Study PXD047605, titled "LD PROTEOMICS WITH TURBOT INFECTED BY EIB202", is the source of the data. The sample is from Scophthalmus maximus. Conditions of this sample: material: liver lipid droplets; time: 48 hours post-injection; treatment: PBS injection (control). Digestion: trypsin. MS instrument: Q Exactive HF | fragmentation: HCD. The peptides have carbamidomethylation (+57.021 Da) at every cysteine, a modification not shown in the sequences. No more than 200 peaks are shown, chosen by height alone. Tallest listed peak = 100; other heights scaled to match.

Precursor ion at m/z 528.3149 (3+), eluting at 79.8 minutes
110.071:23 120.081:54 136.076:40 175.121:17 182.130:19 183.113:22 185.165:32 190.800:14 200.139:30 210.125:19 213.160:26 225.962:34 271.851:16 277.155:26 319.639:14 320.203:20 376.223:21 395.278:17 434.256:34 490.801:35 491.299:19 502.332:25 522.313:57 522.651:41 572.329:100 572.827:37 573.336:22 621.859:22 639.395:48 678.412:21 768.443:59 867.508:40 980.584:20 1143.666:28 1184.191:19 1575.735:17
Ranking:
  QVLVYLVEHLLTR: 99%
PTMs: none
Molecular formula: C74H123N19O19
Calculated mass: 1581.9243 Da
Precursor mass error: -0.9 ppm
Intensity explained: 77%
Bonds covered: 9 of 12
From protein: Carboxypeptidase D, a (cpda, A0A2U9B568)
Order not fixed by the main ion series: Q1-V2, L10-T12
Peak assignments: imm(H) at 110.07 | imm(Y) at 136.08 | y1 at 175.12 | int. VL-CO at 185.17 | a2 at 200.14 | b2-H2O at 210.13 | int. VL at 213.16 | int. YL at 277.16 | y5++ at 320.20 | int. LVY at 376.22 | y7++ at 434.26 | y8++ at 490.80 | y8++ iso1 at 491.30 | y4 at 502.33 | parent-H2O+++ at 522.31 | parent-H2O+++ iso1 at 522.65 | y9++ at 572.33 | y9++ iso1 at 572.83 | y10++ at 621.86 | y5 at 639.40 | y11++ at 678.41 | y6 at 768.44 | y7 at 867.51 | y8 at 980.58 | y9 at 1143.67